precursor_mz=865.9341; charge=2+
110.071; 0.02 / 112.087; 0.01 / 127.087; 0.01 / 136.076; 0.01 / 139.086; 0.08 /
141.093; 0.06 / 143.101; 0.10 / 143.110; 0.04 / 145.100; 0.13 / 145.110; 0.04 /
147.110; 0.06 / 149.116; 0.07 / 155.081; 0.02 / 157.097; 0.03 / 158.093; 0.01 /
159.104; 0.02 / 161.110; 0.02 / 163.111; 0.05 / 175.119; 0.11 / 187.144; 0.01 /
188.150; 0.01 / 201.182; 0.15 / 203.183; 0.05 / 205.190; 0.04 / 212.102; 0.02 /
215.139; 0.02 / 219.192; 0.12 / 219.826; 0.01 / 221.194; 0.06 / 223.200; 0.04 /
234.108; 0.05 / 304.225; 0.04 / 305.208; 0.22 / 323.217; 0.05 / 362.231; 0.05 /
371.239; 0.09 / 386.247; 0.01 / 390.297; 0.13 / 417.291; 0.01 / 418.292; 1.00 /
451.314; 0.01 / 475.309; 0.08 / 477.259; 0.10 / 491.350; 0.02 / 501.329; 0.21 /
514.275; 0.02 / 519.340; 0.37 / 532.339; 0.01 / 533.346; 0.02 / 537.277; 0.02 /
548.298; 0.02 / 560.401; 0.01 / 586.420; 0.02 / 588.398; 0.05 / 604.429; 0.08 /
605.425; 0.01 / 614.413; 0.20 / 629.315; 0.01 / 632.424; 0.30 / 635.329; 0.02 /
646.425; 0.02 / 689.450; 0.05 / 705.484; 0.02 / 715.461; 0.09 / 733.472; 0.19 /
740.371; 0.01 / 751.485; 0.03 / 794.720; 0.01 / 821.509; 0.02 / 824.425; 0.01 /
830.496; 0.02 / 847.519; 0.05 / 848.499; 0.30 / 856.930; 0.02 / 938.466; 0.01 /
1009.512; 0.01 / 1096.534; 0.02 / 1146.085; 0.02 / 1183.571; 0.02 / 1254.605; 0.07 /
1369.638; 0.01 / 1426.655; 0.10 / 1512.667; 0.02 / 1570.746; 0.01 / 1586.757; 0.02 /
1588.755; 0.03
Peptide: [iTRAQ8plex]-GDASSANSSIFGSAR
Certainty: good
Lower-ranked matches: n/a
Bonds covered: 9 of 14 | From protein: RRM domain-containing protein (C7M84_015989, A0A423SPB5) | Residues: 453-467 | Neutral mass: 1729.854 Da | Order not shown by the fragments: S8-I10, F11-A14
Peak assignments: 175.12: y1+ | 477.26: b2+ | 1254.61: y13+ | 362.23: b1+ | 1183.57: y12+ | 856.93: p-H2O++ | 537.28: y5+ | 1096.53: y11+ | 548.30: b3+ | 635.33: b4+ | 938.47: y9+ | 158.09: y1-NH3+ | 1369.64: y14+ | 824.43: y8+ | 1009.51: y10+ | 112.09: immonium R-NH3

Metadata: The analysed material came from Penaeus vannamei. The sample: material: hepatopancreas; treatment: white spot syndrome virus infection; time: 12 h post infection. Protein cleavage by trypsin. Tandem mass spectra were obtained on Q Exactive HF.